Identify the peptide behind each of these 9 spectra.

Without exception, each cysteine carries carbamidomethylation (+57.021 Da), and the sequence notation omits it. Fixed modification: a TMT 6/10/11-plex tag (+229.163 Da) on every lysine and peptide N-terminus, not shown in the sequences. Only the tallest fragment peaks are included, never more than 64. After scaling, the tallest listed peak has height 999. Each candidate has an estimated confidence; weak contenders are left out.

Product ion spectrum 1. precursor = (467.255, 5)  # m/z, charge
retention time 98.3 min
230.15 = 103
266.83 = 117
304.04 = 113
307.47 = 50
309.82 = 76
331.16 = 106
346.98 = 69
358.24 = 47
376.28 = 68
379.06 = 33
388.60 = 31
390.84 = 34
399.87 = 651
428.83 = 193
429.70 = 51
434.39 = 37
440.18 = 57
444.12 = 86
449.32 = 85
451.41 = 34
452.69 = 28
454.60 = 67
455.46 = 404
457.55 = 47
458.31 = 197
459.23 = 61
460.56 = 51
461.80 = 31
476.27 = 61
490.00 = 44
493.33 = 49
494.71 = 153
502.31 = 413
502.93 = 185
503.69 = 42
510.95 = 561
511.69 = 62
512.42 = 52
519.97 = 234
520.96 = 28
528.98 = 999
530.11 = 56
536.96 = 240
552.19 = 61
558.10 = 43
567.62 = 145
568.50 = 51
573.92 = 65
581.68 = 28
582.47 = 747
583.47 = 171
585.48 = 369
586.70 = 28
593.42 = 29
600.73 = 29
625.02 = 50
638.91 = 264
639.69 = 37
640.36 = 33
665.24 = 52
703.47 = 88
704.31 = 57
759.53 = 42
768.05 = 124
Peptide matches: {"IRDLEFCLEEHREK": 0.99}
Share of listed intensity explained: 48%; Cleavages seen: 8 of 13
Peaks accounted for:
230.15 = 103 = n/a
266.83 = 117 = n/a
304.04 = 113 = n/a
307.47 = 50 = n/a
309.82 = 76 = n/a
331.16 = 106 = y3 2+
346.98 = 69 = n/a
358.24 = 47 = n/a
376.28 = 68 = y1
379.06 = 33 = n/a
388.60 = 31 = n/a
390.84 = 34 = n/a
399.87 = 651 = y4 2+
428.83 = 193 = b5 2+
429.70 = 51 = n/a
434.39 = 37 = n/a
440.18 = 57 = n/a
444.12 = 86 = y8 3+
449.32 = 85 = n/a
451.41 = 34 = n/a
452.69 = 28 = n/a
454.60 = 67 = n/a
455.46 = 404 = n/a
457.55 = 47 = n/a
458.31 = 197 = n/a
459.23 = 61 = n/a
460.56 = 51 = n/a
461.80 = 31 = n/a
476.27 = 61 = n/a
490.00 = 44 = n/a
493.33 = 49 = n/a
494.71 = 153 = n/a
502.31 = 413 = b6 2+
502.93 = 185 = n/a
503.69 = 42 = n/a
510.95 = 561 = n/a
511.69 = 62 = n/a
512.42 = 52 = n/a
519.97 = 234 = n/a
520.96 = 28 = n/a
528.98 = 999 = y6 2+
530.11 = 56 = n/a
536.96 = 240 = n/a
552.19 = 61 = n/a
558.10 = 43 = n/a
567.62 = 145 = n/a
568.50 = 51 = n/a
573.92 = 65 = n/a
581.68 = 28 = n/a
582.47 = 747 = b7 2+
583.47 = 171 = n/a
585.48 = 369 = y7 2+
586.70 = 28 = n/a
593.42 = 29 = n/a
600.73 = 29 = n/a
625.02 = 50 = n/a
638.91 = 264 = b8 2+
639.69 = 37 = n/a
640.36 = 33 = n/a
665.24 = 52 = n/a
703.47 = 88 = b9 2+
704.31 = 57 = n/a
759.53 = 42 = n/a
768.05 = 124 = b10 2+

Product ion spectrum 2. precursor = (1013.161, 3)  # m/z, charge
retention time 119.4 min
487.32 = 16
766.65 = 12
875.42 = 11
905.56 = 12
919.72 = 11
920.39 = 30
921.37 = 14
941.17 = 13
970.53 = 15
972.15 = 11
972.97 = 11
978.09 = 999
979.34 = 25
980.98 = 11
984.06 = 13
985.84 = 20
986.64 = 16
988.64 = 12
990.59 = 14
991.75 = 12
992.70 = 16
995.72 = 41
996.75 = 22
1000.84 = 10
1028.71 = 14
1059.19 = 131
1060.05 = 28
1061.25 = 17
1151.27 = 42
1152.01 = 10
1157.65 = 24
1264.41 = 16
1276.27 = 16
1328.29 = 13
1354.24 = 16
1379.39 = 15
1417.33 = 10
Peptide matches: {"TPSASILEEPLTEQNHADCLDSAGPR": 0.90}
Share of listed intensity explained: 3%; Cleavages seen: 2 of 25
Peaks accounted for:
487.32 = 16 = n/a
766.65 = 12 = n/a
875.42 = 11 = n/a
905.56 = 12 = n/a
919.72 = 11 = n/a
920.39 = 30 = b15 2+
921.37 = 14 = n/a
941.17 = 13 = n/a
970.53 = 15 = n/a
972.15 = 11 = n/a
972.97 = 11 = n/a
978.09 = 999 = n/a
979.34 = 25 = n/a
980.98 = 11 = n/a
984.06 = 13 = n/a
985.84 = 20 = n/a
986.64 = 16 = n/a
988.64 = 12 = n/a
990.59 = 14 = n/a
991.75 = 12 = n/a
992.70 = 16 = n/a
995.72 = 41 = n/a
996.75 = 22 = n/a
1000.84 = 10 = n/a
1028.71 = 14 = n/a
1059.19 = 131 = n/a
1060.05 = 28 = n/a
1061.25 = 17 = n/a
1151.27 = 42 = n/a
1152.01 = 10 = n/a
1157.65 = 24 = b9
1264.41 = 16 = n/a
1276.27 = 16 = n/a
1328.29 = 13 = n/a
1354.24 = 16 = n/a
1379.39 = 15 = n/a
1417.33 = 10 = n/a

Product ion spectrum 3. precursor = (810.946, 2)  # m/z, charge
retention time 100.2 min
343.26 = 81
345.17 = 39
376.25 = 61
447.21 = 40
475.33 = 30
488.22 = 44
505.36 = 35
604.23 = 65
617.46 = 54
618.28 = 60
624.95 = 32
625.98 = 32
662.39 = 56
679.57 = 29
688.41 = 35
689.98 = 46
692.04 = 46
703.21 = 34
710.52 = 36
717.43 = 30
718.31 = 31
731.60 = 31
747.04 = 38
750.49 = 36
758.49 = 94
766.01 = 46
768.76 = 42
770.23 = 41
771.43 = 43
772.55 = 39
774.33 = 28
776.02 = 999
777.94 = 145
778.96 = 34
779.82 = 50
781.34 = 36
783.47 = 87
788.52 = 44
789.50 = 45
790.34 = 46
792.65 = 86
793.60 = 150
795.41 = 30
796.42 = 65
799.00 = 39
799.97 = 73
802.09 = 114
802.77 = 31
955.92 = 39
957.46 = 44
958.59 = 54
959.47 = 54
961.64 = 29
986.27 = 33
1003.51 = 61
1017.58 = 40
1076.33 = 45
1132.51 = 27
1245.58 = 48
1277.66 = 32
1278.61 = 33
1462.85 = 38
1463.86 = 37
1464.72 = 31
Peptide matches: {"DSGDVSNVIEK": 0.90}
Share of listed intensity explained: 17%; Cleavages seen: 9 of 10
Peaks accounted for:
343.26 = 81 = n/a
345.17 = 39 = b1
376.25 = 61 = y1
447.21 = 40 = n/a
475.33 = 30 = n/a
488.22 = 44 = y2-NH3
505.36 = 35 = y2
604.23 = 65 = b4
617.46 = 54 = n/a
618.28 = 60 = y3
624.95 = 32 = n/a
625.98 = 32 = n/a
662.39 = 56 = n/a
679.57 = 29 = n/a
688.41 = 35 = n/a
689.98 = 46 = n/a
692.04 = 46 = n/a
703.21 = 34 = b5
710.52 = 36 = n/a
717.43 = 30 = y4
718.31 = 31 = n/a
731.60 = 31 = n/a
747.04 = 38 = n/a
750.49 = 36 = n/a
758.49 = 94 = n/a
766.01 = 46 = n/a
768.76 = 42 = n/a
770.23 = 41 = n/a
771.43 = 43 = n/a
772.55 = 39 = n/a
774.33 = 28 = n/a
776.02 = 999 = n/a
777.94 = 145 = n/a
778.96 = 34 = n/a
779.82 = 50 = n/a
781.34 = 36 = n/a
783.47 = 87 = n/a
788.52 = 44 = n/a
789.50 = 45 = n/a
790.34 = 46 = b6
792.65 = 86 = n/a
793.60 = 150 = n/a
795.41 = 30 = n/a
796.42 = 65 = n/a
799.00 = 39 = n/a
799.97 = 73 = n/a
802.09 = 114 = prec-H2O 2+
802.77 = 31 = n/a
955.92 = 39 = n/a
957.46 = 44 = n/a
958.59 = 54 = n/a
959.47 = 54 = n/a
961.64 = 29 = n/a
986.27 = 33 = n/a
1003.51 = 61 = b8
1017.58 = 40 = y7
1076.33 = 45 = n/a
1132.51 = 27 = y8
1245.58 = 48 = b10
1277.66 = 32 = n/a
1278.61 = 33 = n/a
1462.85 = 38 = n/a
1463.86 = 37 = n/a
1464.72 = 31 = n/a

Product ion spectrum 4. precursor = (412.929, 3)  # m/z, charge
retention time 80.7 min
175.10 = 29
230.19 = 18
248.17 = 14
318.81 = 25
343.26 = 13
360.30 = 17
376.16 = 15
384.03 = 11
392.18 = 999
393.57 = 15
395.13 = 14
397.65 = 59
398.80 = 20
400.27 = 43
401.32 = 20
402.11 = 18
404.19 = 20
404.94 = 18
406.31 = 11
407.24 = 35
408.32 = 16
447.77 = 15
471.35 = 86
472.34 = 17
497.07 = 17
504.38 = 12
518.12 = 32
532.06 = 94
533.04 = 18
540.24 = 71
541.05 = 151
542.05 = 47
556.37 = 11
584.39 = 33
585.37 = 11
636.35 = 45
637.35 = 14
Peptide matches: {"IQLPRPQR": 0.99}
Share of listed intensity explained: 19%; Cleavages seen: 4 of 7
Peaks accounted for:
175.10 = 29 = y1
230.19 = 18 = n/a
248.17 = 14 = n/a
318.81 = 25 = n/a
343.26 = 13 = n/a
360.30 = 17 = n/a
376.16 = 15 = n/a
384.03 = 11 = n/a
392.18 = 999 = n/a
393.57 = 15 = n/a
395.13 = 14 = n/a
397.65 = 59 = n/a
398.80 = 20 = n/a
400.27 = 43 = y3
401.32 = 20 = n/a
402.11 = 18 = n/a
404.19 = 20 = n/a
404.94 = 18 = n/a
406.31 = 11 = n/a
407.24 = 35 = prec-H2O 3+
408.32 = 16 = n/a
447.77 = 15 = n/a
471.35 = 86 = b2
472.34 = 17 = b2 isotope
497.07 = 17 = n/a
504.38 = 12 = n/a
518.12 = 32 = n/a
532.06 = 94 = b7 2+
533.04 = 18 = n/a
540.24 = 71 = n/a
541.05 = 151 = n/a
542.05 = 47 = n/a
556.37 = 11 = n/a
584.39 = 33 = b3
585.37 = 11 = b3 isotope
636.35 = 45 = y5-NH3
637.35 = 14 = y5-NH3 isotope

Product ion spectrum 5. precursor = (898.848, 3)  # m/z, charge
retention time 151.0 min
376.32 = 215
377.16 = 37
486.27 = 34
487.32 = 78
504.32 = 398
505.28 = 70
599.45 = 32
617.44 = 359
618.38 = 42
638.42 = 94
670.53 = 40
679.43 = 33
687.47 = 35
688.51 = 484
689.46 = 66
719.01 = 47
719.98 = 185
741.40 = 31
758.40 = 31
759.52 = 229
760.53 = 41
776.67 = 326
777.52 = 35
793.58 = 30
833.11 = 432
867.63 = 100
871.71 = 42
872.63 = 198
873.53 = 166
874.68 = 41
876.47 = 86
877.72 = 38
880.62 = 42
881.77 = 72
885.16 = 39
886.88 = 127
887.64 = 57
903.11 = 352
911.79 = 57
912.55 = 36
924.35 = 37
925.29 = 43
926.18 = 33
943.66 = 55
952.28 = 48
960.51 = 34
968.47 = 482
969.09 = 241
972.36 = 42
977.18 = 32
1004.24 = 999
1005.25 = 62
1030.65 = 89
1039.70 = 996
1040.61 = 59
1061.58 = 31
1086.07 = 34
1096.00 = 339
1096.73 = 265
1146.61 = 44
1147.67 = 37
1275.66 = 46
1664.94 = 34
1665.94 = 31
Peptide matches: {"NTSELVSSEVYLLSALAALQK": 0.99}
Share of listed intensity explained: 74%; Cleavages seen: 12 of 20
Peaks accounted for:
376.32 = 215 = y1
377.16 = 37 = y1 isotope
486.27 = 34 = y2-H2O
487.32 = 78 = y2-NH3
504.32 = 398 = y2
505.28 = 70 = y2 isotope
599.45 = 32 = y3-H2O
617.44 = 359 = y3
618.38 = 42 = y3 isotope
638.42 = 94 = b10 2+
670.53 = 40 = y4-H2O
679.43 = 33 = n/a
687.47 = 35 = n/a
688.51 = 484 = y4
689.46 = 66 = y4 isotope
719.01 = 47 = n/a
719.98 = 185 = b11 2+
741.40 = 31 = n/a
758.40 = 31 = n/a
759.52 = 229 = y5
760.53 = 41 = y5 isotope
776.67 = 326 = b12 2+
777.52 = 35 = n/a
793.58 = 30 = n/a
833.11 = 432 = b13 2+
867.63 = 100 = b14-H2O 2+
871.71 = 42 = n/a
872.63 = 198 = y6
873.53 = 166 = n/a
874.68 = 41 = n/a
876.47 = 86 = b14 2+
877.72 = 38 = n/a
880.62 = 42 = n/a
881.77 = 72 = n/a
885.16 = 39 = n/a
886.88 = 127 = n/a
887.64 = 57 = n/a
903.11 = 352 = n/a
911.79 = 57 = n/a
912.55 = 36 = n/a
924.35 = 37 = n/a
925.29 = 43 = n/a
926.18 = 33 = n/a
943.66 = 55 = y7
952.28 = 48 = n/a
960.51 = 34 = b7
968.47 = 482 = b16 2+
969.09 = 241 = n/a
972.36 = 42 = n/a
977.18 = 32 = n/a
1004.24 = 999 = b17 2+
1005.25 = 62 = n/a
1030.65 = 89 = y8
1039.70 = 996 = b18 2+
1040.61 = 59 = n/a
1061.58 = 31 = n/a
1086.07 = 34 = n/a
1096.00 = 339 = b19 2+
1096.73 = 265 = n/a
1146.61 = 44 = n/a
1147.67 = 37 = n/a
1275.66 = 46 = b10
1664.94 = 34 = b13
1665.94 = 31 = b13 isotope

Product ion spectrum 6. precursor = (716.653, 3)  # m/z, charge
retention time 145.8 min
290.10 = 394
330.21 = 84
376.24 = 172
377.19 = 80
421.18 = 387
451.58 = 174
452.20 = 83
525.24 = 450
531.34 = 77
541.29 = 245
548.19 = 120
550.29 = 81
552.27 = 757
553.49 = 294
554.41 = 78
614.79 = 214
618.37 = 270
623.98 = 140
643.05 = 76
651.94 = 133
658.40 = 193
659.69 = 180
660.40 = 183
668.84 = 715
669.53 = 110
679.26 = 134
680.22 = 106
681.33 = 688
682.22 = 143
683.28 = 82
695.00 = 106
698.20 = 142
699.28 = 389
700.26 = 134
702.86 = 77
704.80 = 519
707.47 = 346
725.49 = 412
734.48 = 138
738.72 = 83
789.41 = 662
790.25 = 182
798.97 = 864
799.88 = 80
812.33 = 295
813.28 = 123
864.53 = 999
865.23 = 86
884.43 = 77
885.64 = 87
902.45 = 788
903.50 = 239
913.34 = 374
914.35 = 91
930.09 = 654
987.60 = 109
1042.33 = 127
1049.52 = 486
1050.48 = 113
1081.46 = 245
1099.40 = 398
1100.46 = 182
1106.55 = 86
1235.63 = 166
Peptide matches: {"TEAEELFGETMEMMDR": 0.99}
Share of listed intensity explained: 70%; Cleavages seen: 13 of 15
Peaks accounted for:
290.10 = 394 = y2
330.21 = 84 = n/a
376.24 = 172 = n/a
377.19 = 80 = n/a
421.18 = 387 = y3
451.58 = 174 = n/a
452.20 = 83 = n/a
525.24 = 450 = n/a
531.34 = 77 = b3
541.29 = 245 = y9-H2O 2+
548.19 = 120 = n/a
550.29 = 81 = y9 2+
552.27 = 757 = y4
553.49 = 294 = n/a
554.41 = 78 = n/a
614.79 = 214 = n/a
618.37 = 270 = b9 2+
623.98 = 140 = y10 2+
643.05 = 76 = n/a
651.94 = 133 = n/a
658.40 = 193 = n/a
659.69 = 180 = n/a
660.40 = 183 = b4
668.84 = 715 = b10 2+
669.53 = 110 = n/a
679.26 = 134 = n/a
680.22 = 106 = n/a
681.33 = 688 = y5
682.22 = 143 = y5 isotope
683.28 = 82 = n/a
695.00 = 106 = n/a
698.20 = 142 = n/a
699.28 = 389 = n/a
700.26 = 134 = n/a
702.86 = 77 = n/a
704.80 = 519 = n/a
707.47 = 346 = n/a
725.49 = 412 = b11-H2O 2+
734.48 = 138 = b11 2+
738.72 = 83 = n/a
789.41 = 662 = b5
790.25 = 182 = b5 isotope
798.97 = 864 = b12 2+
799.88 = 80 = n/a
812.33 = 295 = y6
813.28 = 123 = y6 isotope
864.53 = 999 = b13 2+
865.23 = 86 = n/a
884.43 = 77 = b6-H2O
885.64 = 87 = n/a
902.45 = 788 = b6
903.50 = 239 = b6 isotope
913.34 = 374 = y7
914.35 = 91 = y7 isotope
930.09 = 654 = b14 2+
987.60 = 109 = b15 2+
1042.33 = 127 = y8
1049.52 = 486 = b7
1050.48 = 113 = b7 isotope
1081.46 = 245 = n/a
1099.40 = 398 = y9
1100.46 = 182 = y9 isotope
1106.55 = 86 = b8
1235.63 = 166 = b9

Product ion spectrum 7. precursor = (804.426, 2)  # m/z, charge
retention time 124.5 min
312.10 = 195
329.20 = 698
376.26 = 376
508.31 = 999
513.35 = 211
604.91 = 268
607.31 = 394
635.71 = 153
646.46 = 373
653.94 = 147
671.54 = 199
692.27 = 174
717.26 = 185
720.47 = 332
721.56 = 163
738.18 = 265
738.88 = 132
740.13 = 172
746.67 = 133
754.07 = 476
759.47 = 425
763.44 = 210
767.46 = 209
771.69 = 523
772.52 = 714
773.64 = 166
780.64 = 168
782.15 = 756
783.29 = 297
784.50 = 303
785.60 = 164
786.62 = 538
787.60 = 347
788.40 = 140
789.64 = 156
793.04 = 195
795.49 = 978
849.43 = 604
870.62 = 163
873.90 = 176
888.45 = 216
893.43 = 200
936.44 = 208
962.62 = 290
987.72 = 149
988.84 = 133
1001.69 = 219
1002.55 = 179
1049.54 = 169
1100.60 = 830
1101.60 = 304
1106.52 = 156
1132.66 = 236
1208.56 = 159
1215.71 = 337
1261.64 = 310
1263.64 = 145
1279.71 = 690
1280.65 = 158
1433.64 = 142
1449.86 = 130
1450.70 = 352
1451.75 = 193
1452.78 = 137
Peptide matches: {"YDVLELSTEPGR": 0.99}
Share of listed intensity explained: 45%; Cleavages seen: 9 of 11
Peaks accounted for:
312.10 = 195 = n/a
329.20 = 698 = y3
376.26 = 376 = n/a
508.31 = 999 = b2
513.35 = 211 = n/a
604.91 = 268 = n/a
607.31 = 394 = b3
635.71 = 153 = n/a
646.46 = 373 = y6
653.94 = 147 = n/a
671.54 = 199 = n/a
692.27 = 174 = n/a
717.26 = 185 = n/a
720.47 = 332 = b4
721.56 = 163 = b4 isotope
738.18 = 265 = n/a
738.88 = 132 = n/a
740.13 = 172 = n/a
746.67 = 133 = n/a
754.07 = 476 = n/a
759.47 = 425 = y7
763.44 = 210 = n/a
767.46 = 209 = n/a
771.69 = 523 = n/a
772.52 = 714 = n/a
773.64 = 166 = n/a
780.64 = 168 = n/a
782.15 = 756 = n/a
783.29 = 297 = n/a
784.50 = 303 = n/a
785.60 = 164 = n/a
786.62 = 538 = n/a
787.60 = 347 = n/a
788.40 = 140 = n/a
789.64 = 156 = n/a
793.04 = 195 = n/a
795.49 = 978 = prec-H2O 2+
849.43 = 604 = b5
870.62 = 163 = n/a
873.90 = 176 = n/a
888.45 = 216 = y8
893.43 = 200 = n/a
936.44 = 208 = n/a
962.62 = 290 = b6
987.72 = 149 = n/a
988.84 = 133 = n/a
1001.69 = 219 = y9
1002.55 = 179 = y9 isotope
1049.54 = 169 = b7
1100.60 = 830 = y10
1101.60 = 304 = y10 isotope
1106.52 = 156 = n/a
1132.66 = 236 = b8-H2O
1208.56 = 159 = n/a
1215.71 = 337 = y11
1261.64 = 310 = n/a
1263.64 = 145 = n/a
1279.71 = 690 = b9
1280.65 = 158 = b9 isotope
1433.64 = 142 = b11
1449.86 = 130 = n/a
1450.70 = 352 = n/a
1451.75 = 193 = n/a
1452.78 = 137 = n/a

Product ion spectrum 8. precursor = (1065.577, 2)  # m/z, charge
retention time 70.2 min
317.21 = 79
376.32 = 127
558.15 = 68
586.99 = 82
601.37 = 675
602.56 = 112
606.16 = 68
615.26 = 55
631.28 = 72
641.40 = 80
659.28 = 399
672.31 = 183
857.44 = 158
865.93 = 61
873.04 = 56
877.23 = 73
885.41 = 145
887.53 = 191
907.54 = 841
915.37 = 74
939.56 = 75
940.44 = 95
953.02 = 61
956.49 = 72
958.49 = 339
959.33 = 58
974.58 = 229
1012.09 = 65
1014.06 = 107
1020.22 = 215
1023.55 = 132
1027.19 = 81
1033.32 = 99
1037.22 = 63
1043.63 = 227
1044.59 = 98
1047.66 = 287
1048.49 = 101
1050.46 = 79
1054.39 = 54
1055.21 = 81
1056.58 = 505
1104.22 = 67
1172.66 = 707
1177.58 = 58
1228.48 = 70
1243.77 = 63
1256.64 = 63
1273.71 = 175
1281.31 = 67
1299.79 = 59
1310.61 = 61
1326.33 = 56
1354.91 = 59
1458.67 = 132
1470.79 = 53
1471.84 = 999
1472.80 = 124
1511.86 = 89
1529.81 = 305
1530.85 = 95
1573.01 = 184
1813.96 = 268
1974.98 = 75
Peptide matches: {"SPGSTPTTPTSSQAPQK": 0.99}
Share of listed intensity explained: 71%; Cleavages seen: 10 of 16
Peaks accounted for:
317.21 = 79 = b1
376.32 = 127 = y1
558.15 = 68 = n/a
586.99 = 82 = y9 2+
601.37 = 675 = y3
602.56 = 112 = y3 isotope
606.16 = 68 = n/a
615.26 = 55 = n/a
631.28 = 72 = a5
641.40 = 80 = b5-H2O
659.28 = 399 = b5
672.31 = 183 = y4
857.44 = 158 = b7
865.93 = 61 = n/a
873.04 = 56 = n/a
877.23 = 73 = n/a
885.41 = 145 = n/a
887.53 = 191 = y6
907.54 = 841 = y16 2+
915.37 = 74 = n/a
939.56 = 75 = n/a
940.44 = 95 = b8-H2O
953.02 = 61 = n/a
956.49 = 72 = y7-H2O
958.49 = 339 = b8
959.33 = 58 = b8 isotope
974.58 = 229 = y7
1012.09 = 65 = n/a
1014.06 = 107 = n/a
1020.22 = 215 = n/a
1023.55 = 132 = n/a
1027.19 = 81 = n/a
1033.32 = 99 = n/a
1037.22 = 63 = n/a
1043.63 = 227 = n/a
1044.59 = 98 = n/a
1047.66 = 287 = n/a
1048.49 = 101 = n/a
1050.46 = 79 = n/a
1054.39 = 54 = n/a
1055.21 = 81 = n/a
1056.58 = 505 = prec-H2O 2+
1104.22 = 67 = n/a
1172.66 = 707 = y9
1177.58 = 58 = n/a
1228.48 = 70 = n/a
1243.77 = 63 = b11
1256.64 = 63 = y10-NH3
1273.71 = 175 = y10
1281.31 = 67 = n/a
1299.79 = 59 = n/a
1310.61 = 61 = n/a
1326.33 = 56 = n/a
1354.91 = 59 = n/a
1458.67 = 132 = b13
1470.79 = 53 = n/a
1471.84 = 999 = y12
1472.80 = 124 = y12 isotope
1511.86 = 89 = b14-H2O
1529.81 = 305 = b14
1530.85 = 95 = b14 isotope
1573.01 = 184 = y13
1813.96 = 268 = y16
1974.98 = 75 = n/a

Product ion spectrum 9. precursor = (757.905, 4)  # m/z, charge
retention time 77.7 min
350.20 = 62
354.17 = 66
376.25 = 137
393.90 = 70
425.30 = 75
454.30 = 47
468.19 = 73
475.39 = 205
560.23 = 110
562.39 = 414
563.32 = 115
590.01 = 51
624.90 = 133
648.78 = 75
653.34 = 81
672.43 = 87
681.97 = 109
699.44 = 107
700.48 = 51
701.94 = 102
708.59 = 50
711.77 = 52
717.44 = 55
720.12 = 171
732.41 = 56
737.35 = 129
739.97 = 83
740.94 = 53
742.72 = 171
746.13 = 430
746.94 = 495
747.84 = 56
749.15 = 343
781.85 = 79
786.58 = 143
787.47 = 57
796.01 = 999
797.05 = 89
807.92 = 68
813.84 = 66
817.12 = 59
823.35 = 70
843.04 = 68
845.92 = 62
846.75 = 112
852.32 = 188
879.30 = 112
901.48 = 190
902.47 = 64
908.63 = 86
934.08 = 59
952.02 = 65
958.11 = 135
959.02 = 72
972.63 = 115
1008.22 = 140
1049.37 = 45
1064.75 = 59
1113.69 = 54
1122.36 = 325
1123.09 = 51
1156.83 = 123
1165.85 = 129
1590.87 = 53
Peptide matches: {"TCSKPSENEVPQQAIDSHSVK": 0.99}
Share of listed intensity explained: 59%; Cleavages seen: 14 of 20
Peaks accounted for:
350.20 = 62 = y4 2+
354.17 = 66 = n/a
376.25 = 137 = y1
393.90 = 70 = y5 2+
425.30 = 75 = n/a
454.30 = 47 = n/a
468.19 = 73 = b4 2+
475.39 = 205 = y2
560.23 = 110 = b3-H2O or b6 2+
562.39 = 414 = y3
563.32 = 115 = y3 isotope
590.01 = 51 = n/a
624.90 = 133 = b7 2+
648.78 = 75 = n/a
653.34 = 81 = n/a
672.43 = 87 = n/a
681.97 = 109 = b8 2+
699.44 = 107 = y4
700.48 = 51 = y4 isotope
701.94 = 102 = n/a
708.59 = 50 = n/a
711.77 = 52 = n/a
717.44 = 55 = n/a
720.12 = 171 = y11 2+
732.41 = 56 = n/a
737.35 = 129 = n/a
739.97 = 83 = n/a
740.94 = 53 = n/a
742.72 = 171 = n/a
746.13 = 430 = b9 2+
746.94 = 495 = n/a
747.84 = 56 = n/a
749.15 = 343 = n/a
781.85 = 79 = n/a
786.58 = 143 = y5
787.47 = 57 = y5 isotope
796.01 = 999 = b10 2+
797.05 = 89 = n/a
807.92 = 68 = n/a
813.84 = 66 = n/a
817.12 = 59 = n/a
823.35 = 70 = n/a
843.04 = 68 = n/a
845.92 = 62 = n/a
846.75 = 112 = n/a
852.32 = 188 = b19 3+
879.30 = 112 = n/a
901.48 = 190 = y6
902.47 = 64 = y6 isotope
908.63 = 86 = b12 2+
934.08 = 59 = n/a
952.02 = 65 = n/a
958.11 = 135 = n/a
959.02 = 72 = n/a
972.63 = 115 = b13 2+
1008.22 = 140 = b14 2+
1049.37 = 45 = n/a
1064.75 = 59 = b15 2+
1113.69 = 54 = n/a
1122.36 = 325 = b16 2+
1123.09 = 51 = n/a
1156.83 = 123 = b17-H2O 2+
1165.85 = 129 = b17 2+
1590.87 = 53 = b10

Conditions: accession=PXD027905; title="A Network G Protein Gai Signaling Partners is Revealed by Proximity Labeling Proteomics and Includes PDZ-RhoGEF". Sample species: Homo sapiens. Reduction with DTT, chloroacetamide alkylation, trypsin digestion, C18 desalting, TMT10plex labeling, pooled, high-pH reversed-phase fractionation into 8 fractions; nano-LC C18 50 cm, Orbitrap Fusion, multinotch SPS-MS3 quantitation. Digested with trypsin. Mass spectrometer: Orbitrap Fusion. Fragmentation method: CID. Low-resolution MS/MS; allow 0.5 m/z on fragment masses.